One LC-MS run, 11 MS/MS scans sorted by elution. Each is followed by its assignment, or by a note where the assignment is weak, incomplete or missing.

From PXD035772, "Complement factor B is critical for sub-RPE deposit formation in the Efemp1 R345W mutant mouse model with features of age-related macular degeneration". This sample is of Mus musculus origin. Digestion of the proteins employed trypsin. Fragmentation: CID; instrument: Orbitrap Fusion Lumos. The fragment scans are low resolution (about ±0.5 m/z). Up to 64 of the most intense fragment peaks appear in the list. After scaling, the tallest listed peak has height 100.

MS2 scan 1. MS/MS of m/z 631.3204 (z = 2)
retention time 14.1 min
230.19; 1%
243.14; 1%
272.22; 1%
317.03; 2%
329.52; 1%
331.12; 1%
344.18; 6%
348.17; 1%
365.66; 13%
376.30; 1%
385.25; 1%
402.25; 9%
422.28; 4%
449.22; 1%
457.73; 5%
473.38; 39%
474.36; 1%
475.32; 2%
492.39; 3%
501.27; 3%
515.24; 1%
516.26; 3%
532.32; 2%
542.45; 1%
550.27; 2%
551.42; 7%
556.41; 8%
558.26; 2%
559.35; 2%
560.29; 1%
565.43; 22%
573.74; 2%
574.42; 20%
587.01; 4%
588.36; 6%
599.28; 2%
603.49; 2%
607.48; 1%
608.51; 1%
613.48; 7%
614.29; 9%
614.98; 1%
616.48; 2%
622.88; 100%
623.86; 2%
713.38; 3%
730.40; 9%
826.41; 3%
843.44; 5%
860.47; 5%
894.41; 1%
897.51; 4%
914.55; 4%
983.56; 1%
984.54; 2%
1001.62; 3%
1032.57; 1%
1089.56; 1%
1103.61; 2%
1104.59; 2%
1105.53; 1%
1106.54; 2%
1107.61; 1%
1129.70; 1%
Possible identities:
- [TMT6plex]-GDRGDIASQN (confidence 0.99)
Calculated mass: 1260.6261 Da; Intensity explained: 24%; Taxon: Mus musculus; Residues whose order the peaks leave open: G1-D2, R3-D5, I6-A7
Peak labels:
ion	m/z
b9²⁺	565.43
b5²⁺	365.66
b5	730.40
b2	402.25
b9-H2O²⁺	556.41
y8	860.47
b7	914.55
b7-NH3	897.51
b8²⁺	501.27
b5-NH3	713.38
b8	1001.62
b6-NH3	826.41

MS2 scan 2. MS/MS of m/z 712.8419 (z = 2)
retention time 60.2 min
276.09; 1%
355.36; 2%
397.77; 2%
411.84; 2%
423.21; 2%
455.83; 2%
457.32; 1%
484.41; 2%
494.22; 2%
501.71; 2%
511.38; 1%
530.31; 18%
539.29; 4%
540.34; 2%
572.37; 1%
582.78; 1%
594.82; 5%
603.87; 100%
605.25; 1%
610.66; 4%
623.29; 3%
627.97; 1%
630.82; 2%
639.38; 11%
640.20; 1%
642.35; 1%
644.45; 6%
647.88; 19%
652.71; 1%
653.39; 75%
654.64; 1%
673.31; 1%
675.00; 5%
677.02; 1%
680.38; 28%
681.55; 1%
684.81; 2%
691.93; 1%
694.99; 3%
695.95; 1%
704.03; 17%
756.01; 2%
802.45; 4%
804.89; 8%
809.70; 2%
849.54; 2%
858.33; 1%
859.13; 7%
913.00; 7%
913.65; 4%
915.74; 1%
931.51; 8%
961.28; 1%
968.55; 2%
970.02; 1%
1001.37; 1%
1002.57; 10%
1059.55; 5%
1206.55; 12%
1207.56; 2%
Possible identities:
- [TMT6plex]-QVDTEEAGM[Oxidation]VT (confidence 0.90)
Calculated mass: 1423.6704 Da; Intensity explained: 15%; Taxon: Mus musculus; Residues whose order the peaks leave open: Q1-E5, V10-T11
Peak labels:
ion	m/z
prec-H2O²⁺	704.03
b9	1206.55
b7	1002.57
b6	931.51
b8	1059.55
b5	802.45
y6	623.29
y5	494.22
b9 isotope	1207.56

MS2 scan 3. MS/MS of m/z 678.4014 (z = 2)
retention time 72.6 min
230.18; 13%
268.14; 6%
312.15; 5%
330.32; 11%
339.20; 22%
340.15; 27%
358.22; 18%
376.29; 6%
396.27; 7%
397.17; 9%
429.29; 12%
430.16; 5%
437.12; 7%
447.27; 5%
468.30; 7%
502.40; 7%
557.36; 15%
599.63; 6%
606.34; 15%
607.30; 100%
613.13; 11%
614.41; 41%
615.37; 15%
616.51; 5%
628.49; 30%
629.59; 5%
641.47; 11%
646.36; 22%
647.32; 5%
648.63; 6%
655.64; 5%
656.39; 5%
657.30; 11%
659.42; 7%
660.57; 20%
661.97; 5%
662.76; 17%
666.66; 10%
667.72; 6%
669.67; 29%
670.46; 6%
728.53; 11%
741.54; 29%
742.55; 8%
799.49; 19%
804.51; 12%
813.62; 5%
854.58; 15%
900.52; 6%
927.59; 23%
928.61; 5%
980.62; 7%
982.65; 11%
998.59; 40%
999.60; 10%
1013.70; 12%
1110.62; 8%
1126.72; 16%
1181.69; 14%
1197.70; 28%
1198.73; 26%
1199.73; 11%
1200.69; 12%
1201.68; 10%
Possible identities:
- [TMT6plex]-QAQAILQQAR (confidence 0.99)
Calculated mass: 1354.7884 Da; Intensity explained: 39%; Residues whose order the peaks leave open: none
Peak labels:
ion	m/z
y9	998.59
b4	628.49
prec-H2O²⁺	669.67
b5	741.54
y8	927.59
y7	799.49
b1	358.22
b6	854.58
y5	615.37
b3	557.36
b9	1181.69
b2	429.29
a1	330.32
y6	728.53
b7	982.65
y9 isotope	999.60
b8	1110.62
b5 isotope	742.55
y9-H2O	980.62
y4	502.40
b4 isotope	629.59
y5 isotope	616.51
b2 isotope	430.16
y8 isotope	928.61

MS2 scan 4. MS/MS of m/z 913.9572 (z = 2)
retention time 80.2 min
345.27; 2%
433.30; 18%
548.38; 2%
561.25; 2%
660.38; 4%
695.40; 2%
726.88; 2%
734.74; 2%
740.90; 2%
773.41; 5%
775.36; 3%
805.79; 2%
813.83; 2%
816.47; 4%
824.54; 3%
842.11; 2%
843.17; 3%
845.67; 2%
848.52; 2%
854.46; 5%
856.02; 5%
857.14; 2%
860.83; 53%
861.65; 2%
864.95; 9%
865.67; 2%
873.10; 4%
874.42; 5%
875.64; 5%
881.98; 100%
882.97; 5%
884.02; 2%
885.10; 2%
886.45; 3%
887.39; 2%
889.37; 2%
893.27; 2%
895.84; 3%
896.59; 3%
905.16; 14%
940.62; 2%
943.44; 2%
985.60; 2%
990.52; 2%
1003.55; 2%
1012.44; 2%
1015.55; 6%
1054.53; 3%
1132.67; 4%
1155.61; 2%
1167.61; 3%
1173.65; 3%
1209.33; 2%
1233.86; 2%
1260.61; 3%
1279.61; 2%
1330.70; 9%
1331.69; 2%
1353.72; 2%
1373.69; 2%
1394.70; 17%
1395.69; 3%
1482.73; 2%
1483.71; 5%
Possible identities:
- [TMT6plex]-DESVITEEM[Oxidation]N[Deamidated]GK[TMT6plex] (confidence 0.99)
Calculated mass: 1825.9021 Da; Intensity explained: 25%; Taxon: Mus musculus; Residues whose order the peaks leave open: E2-S3, G11-K12
Peak labels:
ion	m/z
y2	433.30
b10	1394.70
prec-H2O²⁺	905.16
b6	874.42
b5	773.41
b8	1132.67
b4	660.38
y7	1054.53
b10 isotope	1395.69
y5	824.54
y8	1167.61
b3	561.25
b1	345.27
y3	548.38
y11	1482.73
b7	1003.55
b7-H2O	985.60
y4	695.40
b9	1279.61

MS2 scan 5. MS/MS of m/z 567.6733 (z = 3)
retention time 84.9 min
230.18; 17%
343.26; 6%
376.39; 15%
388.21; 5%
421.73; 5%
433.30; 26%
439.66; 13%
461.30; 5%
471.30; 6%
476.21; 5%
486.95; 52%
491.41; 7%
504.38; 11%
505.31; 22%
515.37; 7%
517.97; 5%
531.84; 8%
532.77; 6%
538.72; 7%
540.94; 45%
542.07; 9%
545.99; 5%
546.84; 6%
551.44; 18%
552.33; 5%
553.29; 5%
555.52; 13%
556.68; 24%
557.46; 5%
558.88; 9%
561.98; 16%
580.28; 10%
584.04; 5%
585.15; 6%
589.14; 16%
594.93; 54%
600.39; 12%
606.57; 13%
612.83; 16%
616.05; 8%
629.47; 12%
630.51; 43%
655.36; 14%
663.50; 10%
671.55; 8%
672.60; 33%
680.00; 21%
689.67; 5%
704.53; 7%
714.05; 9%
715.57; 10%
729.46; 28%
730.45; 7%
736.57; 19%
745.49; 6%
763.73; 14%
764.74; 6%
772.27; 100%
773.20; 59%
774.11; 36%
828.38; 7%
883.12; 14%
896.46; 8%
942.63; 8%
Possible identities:
- [TMT6plex]-LQEEVNINRK[TMT6plex] (confidence 0.99)
Calculated mass: 1699.9987 Da; Intensity explained: 23%; Taxon: Mus musculus; Residues whose order the peaks leave open: I7-R9
Peak labels:
ion	m/z
y6²⁺	486.95
b4	729.46
y9²⁺	680.00
y7²⁺	551.44
prec-H2O³⁺	561.98
y1	376.39
b3	600.39
y3-NH3	629.47
b9²⁺	663.50
b6	942.63
y8²⁺	616.05
b4 isotope	730.45
b5	828.38
y2-NH3	515.37
b1	343.26
b2	471.30

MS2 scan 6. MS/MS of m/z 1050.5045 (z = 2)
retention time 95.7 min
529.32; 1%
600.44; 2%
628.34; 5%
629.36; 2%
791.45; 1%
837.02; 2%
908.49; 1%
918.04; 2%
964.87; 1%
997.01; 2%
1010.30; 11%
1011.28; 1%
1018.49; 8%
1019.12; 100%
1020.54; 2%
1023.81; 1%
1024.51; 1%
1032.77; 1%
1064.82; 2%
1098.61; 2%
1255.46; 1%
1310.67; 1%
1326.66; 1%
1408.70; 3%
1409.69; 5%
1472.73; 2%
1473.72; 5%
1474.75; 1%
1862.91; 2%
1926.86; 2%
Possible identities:
- [TMT6plex]-ANNVM[Oxidation]SGGTTMYPGIADR (confidence 0.55)
- [TMT6plex]-ANNVMSGGTTM[Oxidation]YPGIADR (confidence 0.20)
- [TMT6plex]-ANNVMSGGTTMYP[Oxidation]GIADR (confidence 0.05)
Taxon: Mus musculus
Peak labels for the leading candidate:
ion	m/z
y7	791.45
b3	529.32

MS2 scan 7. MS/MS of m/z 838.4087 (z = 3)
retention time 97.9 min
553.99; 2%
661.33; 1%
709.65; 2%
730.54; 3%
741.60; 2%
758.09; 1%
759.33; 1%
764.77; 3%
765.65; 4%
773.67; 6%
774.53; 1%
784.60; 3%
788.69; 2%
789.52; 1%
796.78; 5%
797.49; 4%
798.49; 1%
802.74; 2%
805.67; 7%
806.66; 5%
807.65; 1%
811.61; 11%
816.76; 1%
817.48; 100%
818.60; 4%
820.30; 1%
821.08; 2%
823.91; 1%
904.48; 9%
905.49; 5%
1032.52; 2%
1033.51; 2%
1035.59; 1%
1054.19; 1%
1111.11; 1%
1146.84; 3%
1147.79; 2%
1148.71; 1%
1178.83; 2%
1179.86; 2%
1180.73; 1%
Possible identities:
- [TMT6plex]-NTSEQDQPM[Oxidation]GGW[Dioxidation]EMIRK[TMT6plex] (confidence 0.25)
- [TMT6plex]-NTSEQDQP[Oxidation]MGGW[Dioxidation]EMIRK[TMT6plex] (confidence 0.05)
Peak labels for the leading candidate:
ion	m/z
b6	904.48
y11²⁺	805.67
b7	1032.52
b7 isotope	1033.51

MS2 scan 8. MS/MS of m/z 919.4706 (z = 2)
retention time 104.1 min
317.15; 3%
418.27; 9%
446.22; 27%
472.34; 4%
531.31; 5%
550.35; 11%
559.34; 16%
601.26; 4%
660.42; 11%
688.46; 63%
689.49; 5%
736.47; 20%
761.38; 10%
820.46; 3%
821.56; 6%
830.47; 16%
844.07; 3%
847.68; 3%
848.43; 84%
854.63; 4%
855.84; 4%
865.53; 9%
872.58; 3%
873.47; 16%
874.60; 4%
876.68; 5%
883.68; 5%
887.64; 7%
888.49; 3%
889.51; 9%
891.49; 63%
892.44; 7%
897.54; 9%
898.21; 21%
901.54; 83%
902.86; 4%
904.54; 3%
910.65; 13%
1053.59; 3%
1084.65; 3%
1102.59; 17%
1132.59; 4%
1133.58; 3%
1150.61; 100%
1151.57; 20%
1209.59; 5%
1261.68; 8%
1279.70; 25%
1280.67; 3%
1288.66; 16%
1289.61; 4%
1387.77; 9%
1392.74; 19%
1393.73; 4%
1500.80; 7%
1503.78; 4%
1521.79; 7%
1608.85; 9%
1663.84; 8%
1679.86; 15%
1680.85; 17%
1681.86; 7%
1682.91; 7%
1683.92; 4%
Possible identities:
- [TMT6plex]-SEIEPSTEGEVIYR (confidence 0.99)
Calculated mass: 1836.9308 Da; Intensity explained: 61%; Taxon: Mus musculus; Residues whose order the peaks leave open: G9-E10
Peak labels:
ion	m/z
y10	1150.61
y7-NH3	848.43
b4	688.46
b2	446.22
y11	1279.70
y6	736.47
y10 isotope	1151.57
y12	1392.74
b8	1102.59
b10	1288.66
b3	559.34
prec-H2O²⁺	910.65
y4	550.35
a4	660.42
y13²⁺	761.38
y7	865.53
a2	418.27
b11	1387.77
b13	1663.84
y11-H2O	1261.68
y13	1521.79
b12	1500.80
a3	531.31
b4 isotope	689.49
y12 isotope	1393.73
b10 isotope	1289.61
y13-H2O	1503.78
y10-H2O	1132.59
b6-H2O	854.63
b1	317.15
y11 isotope	1280.67
y9	1053.59
b8-H2O	1084.65
b6	872.58

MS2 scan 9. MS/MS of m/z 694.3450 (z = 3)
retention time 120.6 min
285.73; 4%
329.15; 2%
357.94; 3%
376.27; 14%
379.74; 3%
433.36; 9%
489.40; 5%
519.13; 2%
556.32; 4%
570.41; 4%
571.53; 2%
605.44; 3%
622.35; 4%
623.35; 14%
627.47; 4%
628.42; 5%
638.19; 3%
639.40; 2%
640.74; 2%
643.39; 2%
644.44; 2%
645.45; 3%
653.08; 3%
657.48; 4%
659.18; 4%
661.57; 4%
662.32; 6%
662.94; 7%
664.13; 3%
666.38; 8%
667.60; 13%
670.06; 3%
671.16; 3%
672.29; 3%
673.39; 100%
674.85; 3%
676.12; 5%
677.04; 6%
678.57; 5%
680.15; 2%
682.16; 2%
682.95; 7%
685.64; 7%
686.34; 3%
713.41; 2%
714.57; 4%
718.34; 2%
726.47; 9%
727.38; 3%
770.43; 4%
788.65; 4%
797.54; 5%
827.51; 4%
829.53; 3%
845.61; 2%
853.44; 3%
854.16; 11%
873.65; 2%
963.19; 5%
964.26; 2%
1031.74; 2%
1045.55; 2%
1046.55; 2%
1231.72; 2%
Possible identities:
- [TMT6plex]-MVYM[Oxidation]FQYDSTHGK[TMT6plex] (confidence 0.45)
- [TMT6plex]-M[Oxidation]VYMFQYDSTHGK[TMT6plex] (confidence 0.45)
Peak labels for the leading candidate:
ion	m/z
b3	623.35
y1	376.27
y2	433.36
y3	570.41
b4	770.43
b12²⁺	853.44
b6	1045.55

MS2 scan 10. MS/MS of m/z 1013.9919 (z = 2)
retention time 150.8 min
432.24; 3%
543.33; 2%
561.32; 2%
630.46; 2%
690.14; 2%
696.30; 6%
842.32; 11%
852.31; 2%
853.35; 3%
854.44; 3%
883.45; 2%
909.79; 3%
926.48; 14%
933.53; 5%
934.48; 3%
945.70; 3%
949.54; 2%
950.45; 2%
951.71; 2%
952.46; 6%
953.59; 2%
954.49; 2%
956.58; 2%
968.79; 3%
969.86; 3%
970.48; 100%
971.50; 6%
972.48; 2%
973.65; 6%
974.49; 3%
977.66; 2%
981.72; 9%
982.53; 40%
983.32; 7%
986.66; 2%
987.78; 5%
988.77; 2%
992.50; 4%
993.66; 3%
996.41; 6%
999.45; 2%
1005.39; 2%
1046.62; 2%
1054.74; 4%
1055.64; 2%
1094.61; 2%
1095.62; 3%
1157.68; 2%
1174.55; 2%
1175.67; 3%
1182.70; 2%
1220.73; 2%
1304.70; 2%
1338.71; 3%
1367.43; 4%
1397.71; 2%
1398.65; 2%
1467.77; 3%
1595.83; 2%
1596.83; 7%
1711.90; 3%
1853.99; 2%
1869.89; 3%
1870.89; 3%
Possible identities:
- [TMT6plex]-SDEYEQLSSEALEAAR (confidence 0.80)
Peak labels:
ion	m/z
b6	981.72
a4	696.30
y9	933.53
b2	432.24
b5	853.35
y9 isotope	934.48
b7	1094.61
b3	561.32
y11	1174.55
y6	630.46
b3-H2O	543.33
b10 isotope	1398.65
b10	1397.71

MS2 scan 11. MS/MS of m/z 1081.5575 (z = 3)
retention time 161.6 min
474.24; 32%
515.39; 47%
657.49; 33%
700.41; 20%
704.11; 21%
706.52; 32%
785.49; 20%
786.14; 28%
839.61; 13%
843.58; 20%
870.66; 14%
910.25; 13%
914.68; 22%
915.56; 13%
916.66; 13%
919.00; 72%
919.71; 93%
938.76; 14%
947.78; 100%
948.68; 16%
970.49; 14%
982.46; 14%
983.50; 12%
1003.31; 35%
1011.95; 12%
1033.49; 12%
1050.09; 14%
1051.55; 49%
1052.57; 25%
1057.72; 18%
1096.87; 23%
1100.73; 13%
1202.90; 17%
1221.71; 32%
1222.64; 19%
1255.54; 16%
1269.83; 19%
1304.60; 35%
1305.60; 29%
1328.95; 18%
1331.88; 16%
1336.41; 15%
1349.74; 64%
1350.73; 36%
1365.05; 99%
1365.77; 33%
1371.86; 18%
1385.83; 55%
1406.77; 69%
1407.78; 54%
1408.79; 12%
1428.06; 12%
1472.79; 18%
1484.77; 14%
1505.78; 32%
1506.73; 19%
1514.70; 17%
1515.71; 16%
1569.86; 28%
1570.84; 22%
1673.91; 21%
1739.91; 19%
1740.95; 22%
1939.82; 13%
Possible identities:
- [TMT6plex]-GLDGPP[Oxidation]GPDGLQGPP[Oxidation]GPP[Oxidation]GTTSVAHGFLITR (confidence 0.35)
Peak labels:
ion	m/z
y19²⁺	947.78
y28²⁺	1365.05
y18²⁺	919.00
b13	1406.77
b12	1349.74
b13 isotope	1407.78
b9	1051.55
b3	515.39
b12 isotope	1350.73
y6	706.52
b11	1221.71
y15	1569.86
b9 isotope	1052.57
y22²⁺	1096.87
y15 isotope	1570.84
y17 isotope	1740.95
y8	914.68
b16	1673.91
b13²⁺	704.11
y7	843.58
y15²⁺	785.49
y17	1739.91
b11 isotope	1222.64
y14	1472.79
y24²⁺	1202.90
y27²⁺	1336.41
y19-H2O²⁺	938.76
y17²⁺	870.66
b7	839.61
y18-H2O²⁺ or y28³⁺	910.25
y10	1100.73
y8 isotope	915.56
y20²⁺	1011.95
b9-H2O	1033.49
b28²⁺	1428.06